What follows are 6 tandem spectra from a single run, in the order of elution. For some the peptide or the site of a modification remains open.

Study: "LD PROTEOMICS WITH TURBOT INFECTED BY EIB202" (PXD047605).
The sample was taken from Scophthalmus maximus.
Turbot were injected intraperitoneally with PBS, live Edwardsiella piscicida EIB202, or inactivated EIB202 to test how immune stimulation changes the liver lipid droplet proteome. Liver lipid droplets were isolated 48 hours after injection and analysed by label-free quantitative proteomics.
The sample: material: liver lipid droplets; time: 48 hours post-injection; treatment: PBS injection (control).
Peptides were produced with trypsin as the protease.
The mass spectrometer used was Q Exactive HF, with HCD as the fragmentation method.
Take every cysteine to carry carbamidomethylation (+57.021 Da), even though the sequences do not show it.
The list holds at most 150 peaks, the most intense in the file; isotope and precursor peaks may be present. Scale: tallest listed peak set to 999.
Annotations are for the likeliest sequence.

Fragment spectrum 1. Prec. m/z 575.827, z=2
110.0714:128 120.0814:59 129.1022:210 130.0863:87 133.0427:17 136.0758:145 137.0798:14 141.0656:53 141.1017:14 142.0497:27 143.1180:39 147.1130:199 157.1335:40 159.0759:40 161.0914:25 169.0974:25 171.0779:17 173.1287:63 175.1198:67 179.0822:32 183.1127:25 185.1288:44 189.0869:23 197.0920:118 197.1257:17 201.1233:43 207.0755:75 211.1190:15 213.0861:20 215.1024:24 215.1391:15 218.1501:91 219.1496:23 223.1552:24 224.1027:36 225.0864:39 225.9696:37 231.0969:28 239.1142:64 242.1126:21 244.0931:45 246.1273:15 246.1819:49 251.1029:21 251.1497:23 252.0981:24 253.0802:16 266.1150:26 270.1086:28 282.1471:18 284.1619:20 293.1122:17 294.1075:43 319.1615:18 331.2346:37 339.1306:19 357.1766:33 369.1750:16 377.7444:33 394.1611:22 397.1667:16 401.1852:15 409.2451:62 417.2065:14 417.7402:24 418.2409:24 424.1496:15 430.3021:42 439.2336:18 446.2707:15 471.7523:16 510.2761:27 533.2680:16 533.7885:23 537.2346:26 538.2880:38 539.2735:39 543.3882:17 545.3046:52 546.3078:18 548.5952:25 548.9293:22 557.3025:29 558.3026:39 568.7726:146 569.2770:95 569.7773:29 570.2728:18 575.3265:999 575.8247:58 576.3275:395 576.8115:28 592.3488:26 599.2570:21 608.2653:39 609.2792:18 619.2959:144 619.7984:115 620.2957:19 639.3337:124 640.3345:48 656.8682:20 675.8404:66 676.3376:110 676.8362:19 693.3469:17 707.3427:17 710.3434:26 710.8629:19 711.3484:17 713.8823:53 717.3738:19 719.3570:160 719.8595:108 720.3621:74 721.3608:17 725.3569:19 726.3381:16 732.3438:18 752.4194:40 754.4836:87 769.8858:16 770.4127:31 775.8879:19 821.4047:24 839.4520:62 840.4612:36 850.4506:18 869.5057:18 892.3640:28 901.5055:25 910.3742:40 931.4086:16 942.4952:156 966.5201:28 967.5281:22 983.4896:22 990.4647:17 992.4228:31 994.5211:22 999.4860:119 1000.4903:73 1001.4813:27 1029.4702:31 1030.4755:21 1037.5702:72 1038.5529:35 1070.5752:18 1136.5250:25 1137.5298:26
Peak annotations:
- 147.1130: y1
- 218.1501: y2
- 331.2346: y3
- 430.3021: y4
- 543.3882: y5
- 754.4836: y7
- 377.7444: y7(2+)
- 869.5057: y8
- 966.5201: y9
- 1037.5702: y10
- 185.1288: b2
- 282.1471: b3
- 397.1667: b4
- 608.2653: b6
- 129.1022: y1-H2O
- 130.0863: y1-NH3
- 201.1233: y2-NH3
- 510.2761: y10-H2O(2+)
- 157.1335: a2
- 369.1750: a4
- 575.8247: p(2+)
- 967.5281: y9 13C
Proposed peptide: LAD[Dehydrated]DPNIVIAK
Confidence: 85%
Next best: nothing close
Chemical formula: C52H87N13O16
Calculated mass: 1149.6394 Da
Matched intensity: 16%
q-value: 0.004
Neutral mass: 1149.639 Da

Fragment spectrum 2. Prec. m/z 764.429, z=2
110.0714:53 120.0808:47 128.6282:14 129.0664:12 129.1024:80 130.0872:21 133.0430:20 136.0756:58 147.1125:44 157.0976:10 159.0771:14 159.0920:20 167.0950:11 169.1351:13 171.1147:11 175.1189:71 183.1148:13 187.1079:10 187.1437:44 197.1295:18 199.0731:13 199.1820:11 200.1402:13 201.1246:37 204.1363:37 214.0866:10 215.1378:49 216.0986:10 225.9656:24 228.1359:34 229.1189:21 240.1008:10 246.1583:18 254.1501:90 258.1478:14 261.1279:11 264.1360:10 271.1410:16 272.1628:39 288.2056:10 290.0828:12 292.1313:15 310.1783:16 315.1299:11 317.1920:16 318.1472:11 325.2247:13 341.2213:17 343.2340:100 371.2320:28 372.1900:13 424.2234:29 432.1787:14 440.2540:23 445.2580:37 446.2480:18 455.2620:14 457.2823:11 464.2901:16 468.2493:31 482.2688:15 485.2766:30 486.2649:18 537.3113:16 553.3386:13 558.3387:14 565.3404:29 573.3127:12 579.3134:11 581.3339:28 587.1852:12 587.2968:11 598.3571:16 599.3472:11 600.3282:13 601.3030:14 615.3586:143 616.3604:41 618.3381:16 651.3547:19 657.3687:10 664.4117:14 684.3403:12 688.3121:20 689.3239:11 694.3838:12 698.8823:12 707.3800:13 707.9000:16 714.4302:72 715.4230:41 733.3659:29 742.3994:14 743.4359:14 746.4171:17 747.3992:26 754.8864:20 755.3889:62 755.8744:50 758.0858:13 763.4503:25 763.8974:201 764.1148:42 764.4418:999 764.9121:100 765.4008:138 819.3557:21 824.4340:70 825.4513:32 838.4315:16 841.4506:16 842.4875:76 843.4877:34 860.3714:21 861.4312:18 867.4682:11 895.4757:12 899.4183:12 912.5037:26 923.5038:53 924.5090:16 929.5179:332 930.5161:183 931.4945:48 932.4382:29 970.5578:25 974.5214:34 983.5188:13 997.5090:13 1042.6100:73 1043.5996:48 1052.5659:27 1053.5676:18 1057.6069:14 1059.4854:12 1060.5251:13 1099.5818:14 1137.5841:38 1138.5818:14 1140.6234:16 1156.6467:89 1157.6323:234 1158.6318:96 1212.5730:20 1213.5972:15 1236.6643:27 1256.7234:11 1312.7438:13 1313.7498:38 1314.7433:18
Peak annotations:
- 175.1189: y1
- 246.1583: y2
- 317.1920: y3
- 445.2580: y4
- 558.3387: y5
- 615.3586: y6
- 714.4302: y7
- 842.4875: y8
- 929.5179: y9
- 1042.6100: y10
- 1157.6323: y11
- 579.3134: y11(2+)
- 1256.7234: y12
- 1313.7498: y13
- 657.3687: y13(2+)
- 707.9000: y14(2+)
- 215.1378: b2
- 272.1628: b3
- 371.2320: b4
- 486.2649: b5
- 599.3472: b6
- 825.4513: y8-NH3
- 912.5037: y9-NH3
- 1140.6234: y11-NH3
- 698.8823: y14-H2O(2+)
- 197.1295: b2-H2O
- 254.1501: b3-H2O
- 468.2493: b5-H2O
- 581.3339: b6-H2O
- 895.4757: b9-H2O
- 187.1437: a2
- 343.2340: a4
- 129.1024: GV-CO internal
- 157.0976: GV internal
- 159.0771: TG internal
- 171.1147: GI internal
- 183.1148: IS-H2O internal
- 200.1402: QV-CO internal
- 201.1246: IS internal
- 216.0986: SQ internal
- 228.1359: QV internal
- 229.1189: N[Deamidated]I internal
- 258.1478: TGV internal
- 271.1410: QAA internal
- 372.1900: SQVG internal
- 616.3604: y6 13C
- 843.4877: y8 13C
- 930.5161: y9 13C
- 1158.6318: y11 13C
- 1314.7433: y13 13C
Proposed peptide: LTGVN[Deamidated]ISQVGIQAAR
Confidence: 80%
Next best: LTGVNISQVGIQAAR selected as M+1 - 10%
The 1 Da shift has two readings: isotope or deamidation.
Protein match: Flotillin (flot1b, A0A2U9AXL7)
Position in protein: 411-425
Species: Scophthalmus maximus
Neutral mass: 1526.843 Da

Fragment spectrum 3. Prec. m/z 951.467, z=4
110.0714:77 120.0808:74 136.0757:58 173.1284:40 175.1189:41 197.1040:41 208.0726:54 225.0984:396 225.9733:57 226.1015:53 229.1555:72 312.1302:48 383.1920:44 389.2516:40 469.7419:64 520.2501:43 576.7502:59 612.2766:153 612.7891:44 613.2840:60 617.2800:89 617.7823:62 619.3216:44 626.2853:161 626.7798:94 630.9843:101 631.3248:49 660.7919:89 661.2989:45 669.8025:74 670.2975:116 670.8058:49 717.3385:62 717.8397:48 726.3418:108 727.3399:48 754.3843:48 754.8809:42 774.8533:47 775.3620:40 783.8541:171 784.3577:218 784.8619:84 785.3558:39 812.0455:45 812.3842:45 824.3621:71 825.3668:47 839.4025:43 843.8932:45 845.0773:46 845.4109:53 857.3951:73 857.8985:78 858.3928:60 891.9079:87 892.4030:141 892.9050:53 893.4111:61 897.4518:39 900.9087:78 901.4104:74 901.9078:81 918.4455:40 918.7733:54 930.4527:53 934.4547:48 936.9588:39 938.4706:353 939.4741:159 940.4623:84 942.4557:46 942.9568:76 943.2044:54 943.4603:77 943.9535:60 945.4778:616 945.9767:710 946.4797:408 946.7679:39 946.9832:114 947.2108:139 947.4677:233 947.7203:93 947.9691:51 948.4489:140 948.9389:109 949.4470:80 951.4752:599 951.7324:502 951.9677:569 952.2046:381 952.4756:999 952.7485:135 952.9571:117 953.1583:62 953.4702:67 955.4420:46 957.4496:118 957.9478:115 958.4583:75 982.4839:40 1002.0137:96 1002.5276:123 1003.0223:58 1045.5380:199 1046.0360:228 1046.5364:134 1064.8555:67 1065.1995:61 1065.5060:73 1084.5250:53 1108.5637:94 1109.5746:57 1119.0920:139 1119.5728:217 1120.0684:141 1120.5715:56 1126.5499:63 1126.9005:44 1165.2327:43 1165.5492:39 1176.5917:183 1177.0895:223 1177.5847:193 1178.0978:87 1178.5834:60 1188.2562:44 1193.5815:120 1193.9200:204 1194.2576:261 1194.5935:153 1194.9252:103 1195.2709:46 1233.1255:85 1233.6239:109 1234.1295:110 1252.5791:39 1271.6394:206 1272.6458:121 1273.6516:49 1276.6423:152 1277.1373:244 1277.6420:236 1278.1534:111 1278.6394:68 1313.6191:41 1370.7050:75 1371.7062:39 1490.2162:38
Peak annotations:
- 175.1189: y1
- 389.2516: y3
- 938.4706: y8
- 469.7419: y8(2+)
- 1108.5637: y10
- 1271.6394: y11
- 1370.7050: y12
- 754.3843: y13(2+)
- 945.4778: y17(2+)
- 1002.0137: y18(2+)
- 1045.5380: y19(2+)
- 1176.5917: y21(2+)
- 1233.1255: y22(2+)
- 1276.6423: y23(2+)
- 1193.5815: y34(3+)
- 225.0984: b2
- 312.1302: b3
- 612.2766: b6
- 824.3621: b8
- 576.7502: b12(2+)
- 626.2853: b13(2+)
- 669.8025: b14(2+)
- 726.3418: b15(2+)
- 783.8541: b16(2+)
- 857.3951: b17(2+)
- 900.9087: b18(2+)
- 957.4496: b19(2+)
- 617.2800: b13-H2O(2+)
- 660.7919: b14-H2O(2+)
- 717.3385: b15-H2O(2+)
- 774.8533: b16-H2O(2+)
- 891.9079: b18-H2O(2+)
- 892.4030: b18-NH3(2+)
- 948.4489: b19-H2O(2+)
- 948.9389: b19-NH3(2+)
- 197.1040: a2
- 947.2108: p-NH3(4+)
- 383.1920: PGVE internal
- 520.2501: PGVEH internal
- 619.3216: PGVEHV internal
- 110.0714: imm H
- 120.0808: imm F
- 136.0757: imm Y
- 226.1015: b2 13C
- 613.2840: b6 13C
- 617.7823: b13-H2O(2+) 13C
- 661.2989: b14-H2O(2+) 13C
- 717.8397: b15-H2O(2+) 13C
- 754.8809: y13(2+) 13C
- 775.3620: b16-H2O(2+) 13C
- 784.3577: b16(2+) 13C
- 784.8619: b16(2+) 13C2
- 825.3668: b8 13C
- 857.8985: b17(2+) 13C
- 858.3928: b17(2+) 13C2
- 892.9050: b18-NH3(2+) 13C
- 893.4111: b18-NH3(2+) 13C2
- 901.4104: b18(2+) 13C
- 901.9078: b18(2+) 13C2
- 939.4741: y8 13C
- 945.9767: y17(2+) 13C
- 946.4797: y17(2+) 13C2
- 946.9832: y17(2+) 13C3
- 947.4677: p-NH3(4+) 13C
- 947.7203: p-NH3(4+) 13C2
- 947.9691: p-NH3(4+) 13C3
- 949.4470: b19-NH3(2+) 13C
- 957.9478: b19(2+) 13C
- 1046.0360: y19(2+) 13C
- 1046.5364: y19(2+) 13C2
- 1109.5746: y10 13C
- 1177.0895: y21(2+) 13C
- 1177.5847: y21(2+) 13C2
- 1193.9200: y34(3+) 13C
- 1194.2576: y34(3+) 13C2
- 1194.5935: y34(3+) 13C3
- 1233.6239: y22(2+) 13C
- 1234.1295: y22(2+) 13C2
- 1272.6458: y11 13C
- 1273.6516: y11 13C2
- 1277.1373: y23(2+) 13C
- 1277.6420: y23(2+) 13C2
- 1278.1534: y23(2+) 13C3
- 1371.7062: y12 13C
Proposed peptide: SHSDGKPN[Deamidated]GPSSVSLDFSLPGVEHVYGIPEHADTLR
Confidence: 95%
Next best: nothing close
Chemical formula: C166H252N46O57
Calculated mass: 3801.8234 Da
Matched intensity: 60%
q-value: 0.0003
Neutral mass: 3801.839 Da

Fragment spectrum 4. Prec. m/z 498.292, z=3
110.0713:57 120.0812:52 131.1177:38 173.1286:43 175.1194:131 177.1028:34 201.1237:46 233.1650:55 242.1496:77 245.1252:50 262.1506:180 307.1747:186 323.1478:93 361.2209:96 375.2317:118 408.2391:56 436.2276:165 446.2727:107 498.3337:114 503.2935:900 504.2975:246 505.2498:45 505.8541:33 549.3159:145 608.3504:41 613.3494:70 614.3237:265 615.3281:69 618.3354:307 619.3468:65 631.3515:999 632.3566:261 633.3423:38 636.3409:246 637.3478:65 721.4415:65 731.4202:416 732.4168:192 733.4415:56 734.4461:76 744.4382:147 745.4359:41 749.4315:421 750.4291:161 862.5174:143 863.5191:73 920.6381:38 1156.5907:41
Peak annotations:
- 175.1194: y1
- 262.1506: y2
- 375.2317: y3
- 446.2727: y4
- 503.2935: y5
- 631.3515: y6
- 744.4382: y7
- 323.1478: b4
- 436.2276: b5
- 549.3159: b6
- 636.3409: b7
- 749.4315: b8
- 862.5174: b9
- 245.1252: y2-NH3
- 613.3494: y6-H2O
- 614.3237: y6-NH3
- 307.1747: y6-H2O(2+)
- 618.3354: b7-H2O
- 731.4202: b8-H2O
- 408.2391: a5
- 608.3504: a7
- 721.4415: a8
- 173.1286: LS-CO internal
- 201.1237: LS internal
- 242.1496: IQ internal
- 110.0713: imm H
- 504.2975: y5 13C
- 615.3281: y6-NH3 13C
- 632.3566: y6 13C
- 637.3478: b7 13C
- 732.4168: b8-H2O 13C
- 745.4359: y7 13C
- 750.4291: b8 13C
- 863.5191: b9 13C
Proposed peptide: GAHGILSLIQGAISR
Confidence: 99%
Next best: nothing close
Chemical formula: C65H113N21O19
Calculated mass: 1491.8522 Da
Matched intensity: 89%
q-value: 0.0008
Neutral mass: 1491.854 Da
Cleavage: one end was not made by the enzyme

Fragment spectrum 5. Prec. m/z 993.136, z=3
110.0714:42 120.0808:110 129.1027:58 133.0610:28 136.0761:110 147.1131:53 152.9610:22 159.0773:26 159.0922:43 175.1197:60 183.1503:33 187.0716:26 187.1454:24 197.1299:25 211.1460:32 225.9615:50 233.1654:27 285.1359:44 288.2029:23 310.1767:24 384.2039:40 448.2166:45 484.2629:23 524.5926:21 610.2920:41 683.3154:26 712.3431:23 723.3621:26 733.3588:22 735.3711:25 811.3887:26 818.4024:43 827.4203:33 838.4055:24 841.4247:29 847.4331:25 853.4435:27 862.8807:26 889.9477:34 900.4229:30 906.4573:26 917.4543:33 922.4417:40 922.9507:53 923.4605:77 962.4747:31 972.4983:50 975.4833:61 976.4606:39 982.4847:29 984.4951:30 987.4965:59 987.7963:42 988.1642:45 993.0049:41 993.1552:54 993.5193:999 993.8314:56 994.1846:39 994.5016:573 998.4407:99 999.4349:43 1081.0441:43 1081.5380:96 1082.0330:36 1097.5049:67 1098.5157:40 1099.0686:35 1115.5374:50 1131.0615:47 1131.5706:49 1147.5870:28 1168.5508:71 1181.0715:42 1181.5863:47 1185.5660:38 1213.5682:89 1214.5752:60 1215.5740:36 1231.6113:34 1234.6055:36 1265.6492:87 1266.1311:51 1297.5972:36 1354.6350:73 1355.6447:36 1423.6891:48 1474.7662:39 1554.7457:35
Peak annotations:
- 147.1131: y1
- 310.1767: y2
- 610.2920: y5
- 838.4055: y7
- 998.4407: y8
- 1097.5049: y9
- 1168.5508: y10
- 1297.5972: y11
- 1354.6350: y12
- 1554.7457: y14
- 159.0773: b2
- 1213.5682: b12
- 1423.6891: b14
- 712.3431: b14(2+)
- 129.1027: y1-H2O
- 923.4605: y17-H2O(2+)
- 1185.5660: a12
- 110.0714: imm H
- 136.0761: imm Y
- 1098.5157: y9 13C
- 1214.5752: b12 13C
- 1215.5740: b12 13C2
- 1355.6447: y12 13C
Proposed peptide: SASN[Deamidated]GIPYHGEVPISLGEAVCEVANDYK
Confidence: 90%
Next best: nothing close
Chemical formula: C129H197N33O46S
Calculated mass: 2976.3811 Da
Matched intensity: 23%
Neutral mass: 2976.386 Da

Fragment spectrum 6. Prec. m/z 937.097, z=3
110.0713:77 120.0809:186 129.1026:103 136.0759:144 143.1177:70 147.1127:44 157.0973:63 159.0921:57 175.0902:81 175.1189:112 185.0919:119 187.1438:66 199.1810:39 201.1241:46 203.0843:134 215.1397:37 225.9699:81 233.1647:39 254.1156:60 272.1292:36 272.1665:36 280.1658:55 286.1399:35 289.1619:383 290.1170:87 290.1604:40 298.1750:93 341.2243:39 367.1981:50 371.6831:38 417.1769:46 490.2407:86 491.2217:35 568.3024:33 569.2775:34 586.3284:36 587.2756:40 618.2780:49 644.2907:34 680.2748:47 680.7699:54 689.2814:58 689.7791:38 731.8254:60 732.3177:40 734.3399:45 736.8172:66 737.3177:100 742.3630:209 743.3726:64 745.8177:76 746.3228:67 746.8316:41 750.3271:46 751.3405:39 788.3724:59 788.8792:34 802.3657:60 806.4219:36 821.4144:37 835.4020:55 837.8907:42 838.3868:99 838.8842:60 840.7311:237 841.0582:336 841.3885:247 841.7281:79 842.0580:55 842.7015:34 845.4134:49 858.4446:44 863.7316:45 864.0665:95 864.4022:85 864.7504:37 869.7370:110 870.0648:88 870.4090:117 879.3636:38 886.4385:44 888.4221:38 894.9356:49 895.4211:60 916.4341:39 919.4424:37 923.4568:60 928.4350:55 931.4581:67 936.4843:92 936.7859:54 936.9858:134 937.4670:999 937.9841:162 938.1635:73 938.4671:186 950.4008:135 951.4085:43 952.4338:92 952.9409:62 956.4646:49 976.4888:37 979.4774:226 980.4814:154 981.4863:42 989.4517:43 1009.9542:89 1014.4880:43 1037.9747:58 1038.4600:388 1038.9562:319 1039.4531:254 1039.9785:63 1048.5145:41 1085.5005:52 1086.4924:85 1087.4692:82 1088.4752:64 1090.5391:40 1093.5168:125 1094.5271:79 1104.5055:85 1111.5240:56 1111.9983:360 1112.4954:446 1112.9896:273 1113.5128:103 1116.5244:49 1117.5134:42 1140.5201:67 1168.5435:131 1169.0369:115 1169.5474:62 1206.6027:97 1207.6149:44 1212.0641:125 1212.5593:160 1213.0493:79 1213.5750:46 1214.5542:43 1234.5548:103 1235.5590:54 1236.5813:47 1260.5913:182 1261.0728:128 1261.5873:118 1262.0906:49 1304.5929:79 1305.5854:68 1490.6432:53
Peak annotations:
- 175.1189: y1
- 289.1619: y2
- 491.2217: y4
- 750.3271: y6
- 879.3636: y7
- 950.4008: y8
- 1087.4692: y9
- 1234.5548: y10
- 838.3868: y14(2+)
- 894.9356: y15(2+)
- 952.4338: y16(2+)
- 1009.9542: y17(2+)
- 1038.4600: y18(2+)
- 1111.9983: y19(2+)
- 1168.5435: y20(2+)
- 1212.0641: y21(2+)
- 1260.5913: y22(2+)
- 869.7370: y23(3+)
- 203.0843: b2
- 290.1170: b3
- 587.2756: b6
- 734.3399: b7
- 1261.0728: b23(2+)
- 732.3177: y6-H2O
- 644.2907: y11-H2O(2+)
- 569.2775: b6-H2O
- 1116.5244: b11-H2O
- 175.0902: a2
- 280.1658: PSL-H2O internal
- 298.1750: PSL internal
- 110.0713: imm H
- 120.0809: imm F
- 838.8842: y14(2+) 13C
- 870.0648: y23(3+) 13C
- 951.4085: y8 13C
- 952.9409: y16(2+) 13C
- 1038.9562: y18(2+) 13C
- 1039.4531: y18(2+) 13C2
- 1088.4752: y9 13C
- 1112.4954: y19(2+) 13C
- 1112.9896: y19(2+) 13C2
- 1169.0369: y20(2+) 13C
- 1169.5474: y20(2+) 13C2
- 1212.5593: y21(2+) 13C
- 1235.5590: y10 13C
Proposed peptide: MASPSLFGDDIQELAFHAEMQSN[Deamidated]NR
Confidence: 50%
Next best: MASPSLFGDDIQELAFHAEMQ[Deamidated]SNNR - 35%
Same sequence; the site is what is uncertain.
Neutral mass: 2808.269 Da